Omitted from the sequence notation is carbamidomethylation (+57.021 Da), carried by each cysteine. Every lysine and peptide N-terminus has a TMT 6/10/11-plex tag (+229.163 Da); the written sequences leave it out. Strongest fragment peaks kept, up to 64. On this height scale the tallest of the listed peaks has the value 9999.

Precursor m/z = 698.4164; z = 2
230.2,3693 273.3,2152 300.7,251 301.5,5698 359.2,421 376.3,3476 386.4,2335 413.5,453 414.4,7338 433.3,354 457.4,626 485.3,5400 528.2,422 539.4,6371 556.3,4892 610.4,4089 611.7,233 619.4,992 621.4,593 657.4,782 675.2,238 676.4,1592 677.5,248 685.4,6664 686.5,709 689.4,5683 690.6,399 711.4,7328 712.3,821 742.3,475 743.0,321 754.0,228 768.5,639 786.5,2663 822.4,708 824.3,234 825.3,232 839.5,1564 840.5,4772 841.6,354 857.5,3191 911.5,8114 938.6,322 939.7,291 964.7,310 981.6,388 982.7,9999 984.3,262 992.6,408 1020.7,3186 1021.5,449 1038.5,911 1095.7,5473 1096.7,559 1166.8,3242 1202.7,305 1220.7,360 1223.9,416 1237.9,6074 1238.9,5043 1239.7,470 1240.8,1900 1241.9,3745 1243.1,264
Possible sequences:
1) AIAAETAYK: 0.99
Mass error: +0.5 ppm; Matched intensity: 70%; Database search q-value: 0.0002; Organism: Paratrimastix pyriformis; Neutral mass: 1394.818 Da
Assigned peaks:
| m/z | ion |
|---|---|
| 376.3 | y1 |
| 539.4 | y2 |
| 610.4 | y3 |
| 711.4 | y4 |
| 840.5 | y5 |
| 911.5 | y6 |
| 982.7 | y7 |
| 1095.7 | y8 |
| 414.4 | b2 |
| 485.3 | b3 |
| 556.3 | b4 |
| 685.4 | b5 |
| 786.5 | b6 |
| 857.5 | b7 |
| 1020.7 | b8 |
| 359.2 | y1-NH3 |
| 768.5 | b6-H2O |
| 839.5 | b7-H2O |
| 273.3 | a1 |
| 386.4 | a2 |
| 457.4 | a3 |
| 992.6 | a8 |
| 689.4 | prec-H2O²⁺ |
| 686.5 | b5 iso1 |
| 712.3 | y4 iso1 |
| 841.6 | y5 iso1 |
| 1021.5 | b8 iso1 |
| 1096.7 | y8 iso1 |

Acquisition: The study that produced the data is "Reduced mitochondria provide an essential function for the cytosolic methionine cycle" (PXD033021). Derived from Paratrimastix pyriformis. The study maps the subcellular proteome of the free-living anaerobic flagellate Paratrimastix pyriformis, which has reduced mitochondria, using LOPIT. Differential centrifugation fractions were TMT-labelled, pooled into one multiplex and split into high-pH reversed-phase fractions, to assign proteins to organelles including those of one-carbon folate metabolism. Sample conditions: material: cells; tmt channels: differential centrifugation subcellular fractions (LOPIT). The protease used was trypsin. The measurements used Orbitrap Fusion as the mass spectrometer and CID for fragmentation. Fragment tolerance: 0.5 m/z.